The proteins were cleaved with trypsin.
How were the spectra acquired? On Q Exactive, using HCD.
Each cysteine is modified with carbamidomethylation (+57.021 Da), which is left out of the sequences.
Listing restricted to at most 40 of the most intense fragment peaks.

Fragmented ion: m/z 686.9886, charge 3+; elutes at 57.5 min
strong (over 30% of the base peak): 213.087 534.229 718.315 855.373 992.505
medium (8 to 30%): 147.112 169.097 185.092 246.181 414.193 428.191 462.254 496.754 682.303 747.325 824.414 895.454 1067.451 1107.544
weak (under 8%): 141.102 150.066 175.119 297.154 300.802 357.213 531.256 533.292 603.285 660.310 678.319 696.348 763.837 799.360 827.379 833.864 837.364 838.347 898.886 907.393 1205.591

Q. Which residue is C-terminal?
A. Lysine (K)

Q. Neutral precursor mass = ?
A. 2057.944 Da, calculated as (m/z − 1.00728) × 3.

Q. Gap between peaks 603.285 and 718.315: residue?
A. Between the peaks lies a gap of 115.030, matching aspartate (D), for which the residue mass is 115.027.

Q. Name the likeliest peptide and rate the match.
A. GPYREDHPDPAGAYASEVK (prob. 99%)

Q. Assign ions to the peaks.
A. 141.102 int. PA-CO, 147.112 y1, 169.097 int. PA, 185.092 int. PD-CO, 213.087 int. PD, 246.181 y2, 297.154 int. PAGA, 357.213 y3-H2O, 428.191 b7++, 462.254 y4, 496.754 y10++, 531.256 int. PAGAYA, 533.292 y5, 534.229 b9++, 603.285 b5, 682.303 b13++, 696.348 y6, 718.315 b6, 763.837 b14++, 799.360 b15++, 824.414 y8, 827.379 a7, 833.864 b16-H2O++, 837.364 b7-H2O, 838.347 b7-NH3, 855.373 b7, 895.454 y9, 898.886 b17-NH3++, 907.393 b17++, 992.505 y10, 1067.451 b9

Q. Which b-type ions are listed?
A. b5, b6, b7, b9, b13, b14, b15 and b17.

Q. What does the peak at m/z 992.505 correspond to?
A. m/z 992.505 is assigned as y10, that is, the last 10 residues (PAGAYASEVK), charge 1+.